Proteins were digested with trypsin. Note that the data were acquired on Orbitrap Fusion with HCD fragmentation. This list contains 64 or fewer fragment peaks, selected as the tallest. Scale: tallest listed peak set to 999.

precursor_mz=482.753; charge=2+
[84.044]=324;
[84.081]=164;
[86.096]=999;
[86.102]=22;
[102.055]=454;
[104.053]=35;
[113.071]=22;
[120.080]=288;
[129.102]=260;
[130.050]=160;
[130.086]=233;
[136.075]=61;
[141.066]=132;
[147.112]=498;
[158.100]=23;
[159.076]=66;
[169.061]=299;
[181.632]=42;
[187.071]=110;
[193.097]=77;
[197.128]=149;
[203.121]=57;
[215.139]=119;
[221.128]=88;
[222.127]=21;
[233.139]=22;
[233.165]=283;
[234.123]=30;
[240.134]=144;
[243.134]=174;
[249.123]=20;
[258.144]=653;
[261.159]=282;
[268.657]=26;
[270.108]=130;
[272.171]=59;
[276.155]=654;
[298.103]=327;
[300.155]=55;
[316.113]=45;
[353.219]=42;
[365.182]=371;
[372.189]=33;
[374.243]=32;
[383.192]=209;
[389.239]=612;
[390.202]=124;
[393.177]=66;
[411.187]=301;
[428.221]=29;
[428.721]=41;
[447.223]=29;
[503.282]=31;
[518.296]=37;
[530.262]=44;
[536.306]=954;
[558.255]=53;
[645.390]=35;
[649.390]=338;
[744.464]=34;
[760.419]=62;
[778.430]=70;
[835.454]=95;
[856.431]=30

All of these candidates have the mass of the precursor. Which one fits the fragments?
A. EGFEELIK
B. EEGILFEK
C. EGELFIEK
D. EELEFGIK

The answer is EGELFIEK, option C.

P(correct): 99%
Interpreted peaks: 84.04: imm E-H2O; 84.08: imm K-NH3; 86.10: imm L/I; 102.06: a1; 120.08: imm F; 129.10: y1-H2O; 130.09: y1-NH3; 147.11: y1; 159.08: a2; 169.06: b2-H2O; 187.07: b2; 215.14: int(EL-CO); 233.17: int(LF-CO); 243.13: int(EL); 258.14: y2-H2O; 261.16: int(LF); 268.66: y4(2+); 276.16: y2; 298.10: b3-H2O; 300.16: int(GEL); 316.11: b3; 372.19: int(ELF-H2O); 374.24: int(LFI); 389.24: y3; 390.20: int(ELF); 411.19: b4-H2O; 447.22: int(GELF); 503.28: int(ELFI); 518.30: y4-H2O; 536.31: y4; 558.26: b5-H2O; 649.39: y5; 760.42: y6-H2O; 778.43: y6; 835.45: y7